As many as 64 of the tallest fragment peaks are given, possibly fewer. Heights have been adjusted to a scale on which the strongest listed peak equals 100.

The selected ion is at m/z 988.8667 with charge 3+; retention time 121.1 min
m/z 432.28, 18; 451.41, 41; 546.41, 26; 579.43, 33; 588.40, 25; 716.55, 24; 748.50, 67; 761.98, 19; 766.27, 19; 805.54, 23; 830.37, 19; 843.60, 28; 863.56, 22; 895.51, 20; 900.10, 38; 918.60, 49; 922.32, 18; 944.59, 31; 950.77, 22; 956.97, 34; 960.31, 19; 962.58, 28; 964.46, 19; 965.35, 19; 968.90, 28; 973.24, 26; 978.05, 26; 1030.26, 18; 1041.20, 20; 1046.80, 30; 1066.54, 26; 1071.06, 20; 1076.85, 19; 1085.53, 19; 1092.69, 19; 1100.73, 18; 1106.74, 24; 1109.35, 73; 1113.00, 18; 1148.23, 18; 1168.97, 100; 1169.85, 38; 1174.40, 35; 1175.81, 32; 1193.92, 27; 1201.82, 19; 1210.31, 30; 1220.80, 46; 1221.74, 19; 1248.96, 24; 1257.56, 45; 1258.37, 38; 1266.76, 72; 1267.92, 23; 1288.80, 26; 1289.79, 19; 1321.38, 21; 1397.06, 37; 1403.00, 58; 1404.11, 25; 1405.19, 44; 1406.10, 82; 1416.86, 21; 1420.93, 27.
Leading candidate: [TMTpro]-QLSDGIQELQQSLNQDFHQK[TMTpro]
Match confidence: 99%
Precursor mass error: +6.2 ppm
Intensity explained: 42%
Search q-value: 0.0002
Protein: Kinetochore protein Nuf2 (NUF2, Q9BZD4)
Protein's organism: Homo sapiens
Precursor neutral mass: 2963.578 Da
Annotation:
451.41  y1+
579.43  y2+
716.55  y3+
863.56  y4+
432.28  y4++
1106.74  y6+
1220.80  y7+
1420.93  y9+
895.51  y12++
960.31  y13++
1109.35  y16++
1210.31  y18++
1266.76  y19++
546.41  b2+
748.50  b4+
805.54  b5+
918.60  b6+
1046.80  b7+
1175.81  b8+
1288.80  b9+
1416.86  b10+
1193.92  b18++
1257.56  b19++
1221.74  y7+ 13C
1289.79  b9+ 13C

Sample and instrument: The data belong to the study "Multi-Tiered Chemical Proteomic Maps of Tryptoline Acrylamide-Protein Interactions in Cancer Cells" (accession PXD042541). The origin of the sample is Homo sapiens. Proteins were proteolysed with trypsin. Fragmented using CID. Fragments were measured at unit resolution, so match them within 0.5 m/z.